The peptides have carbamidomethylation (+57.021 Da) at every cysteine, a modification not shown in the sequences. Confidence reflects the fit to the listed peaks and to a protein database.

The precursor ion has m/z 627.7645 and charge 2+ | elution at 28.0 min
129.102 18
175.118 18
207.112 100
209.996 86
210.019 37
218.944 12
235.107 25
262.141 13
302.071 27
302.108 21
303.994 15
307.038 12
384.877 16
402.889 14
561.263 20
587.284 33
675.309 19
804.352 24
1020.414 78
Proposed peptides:
  SFSEENGEAER: 99%
Modified residues: none
Chemical formula: C50H75N15O23
Precursor mass error: -1.3 ppm
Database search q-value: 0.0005
Measured neutral mass: 1253.514 Da
Marked peaks:
- y1, 175.118
- y5, 561.263
- y6, 675.309
- y7, 804.352
- y9, 1020.414
- b2, 235.107
- a2, 207.112

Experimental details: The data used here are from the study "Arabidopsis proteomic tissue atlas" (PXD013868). The sample was taken from Arabidopsis thaliana. Enzyme: trypsin. Instrument and fragmentation method: Q Exactive HF, HCD.